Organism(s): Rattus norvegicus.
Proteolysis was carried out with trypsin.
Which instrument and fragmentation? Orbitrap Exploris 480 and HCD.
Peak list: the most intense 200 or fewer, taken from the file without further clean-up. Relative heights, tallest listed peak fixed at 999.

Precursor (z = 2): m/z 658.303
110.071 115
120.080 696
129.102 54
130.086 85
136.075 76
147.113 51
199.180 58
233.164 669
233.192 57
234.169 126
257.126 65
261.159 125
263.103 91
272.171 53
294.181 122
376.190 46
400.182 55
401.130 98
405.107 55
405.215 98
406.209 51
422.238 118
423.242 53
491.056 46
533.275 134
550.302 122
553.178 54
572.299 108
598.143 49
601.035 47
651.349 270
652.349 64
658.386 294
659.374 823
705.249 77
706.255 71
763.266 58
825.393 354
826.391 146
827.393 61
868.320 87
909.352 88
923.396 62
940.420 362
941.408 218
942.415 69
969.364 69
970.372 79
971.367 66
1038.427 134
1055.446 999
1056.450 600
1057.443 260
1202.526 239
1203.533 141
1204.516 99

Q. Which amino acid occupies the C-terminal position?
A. Lysine, written K.

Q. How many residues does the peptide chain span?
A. Residue count: 10.

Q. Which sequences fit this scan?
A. LFDDC(pam)TQQFK
Posterior probability: 0.90
Runners-up: none found

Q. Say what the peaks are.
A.
120.080: immonium F
129.102: y1-H2O
130.086: y1-NH3
147.113: y1
233.164: a2
234.169: a2 isotope
257.126: QQ internal
261.159: b2
263.103: FD internal
294.181: y2
376.190: b3
405.107: DDC(pam) internal
405.215: y3-NH3
422.238: y3
423.242: y3 isotope
533.275: y4-NH3
550.302: y4
651.349: y5
652.349: y5 isotope
825.393: y6
826.391: y6 isotope
827.393: y6 2nd isotope
923.396: y7-NH3
940.420: y7
1038.427: y8-NH3
1055.446: y8
1056.450: y8 isotope
1202.526: y9
1203.533: y9 isotope

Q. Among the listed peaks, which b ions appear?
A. b2 and b3.

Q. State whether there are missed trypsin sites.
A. None present.

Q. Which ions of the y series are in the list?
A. y1, y2, y3, y4, y5, y6, y7, y8 and y9.

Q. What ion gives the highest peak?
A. The ion observed at m/z 1055.446 is y8. It represents the last 8 residues (DDCTQQFK), charge 1+.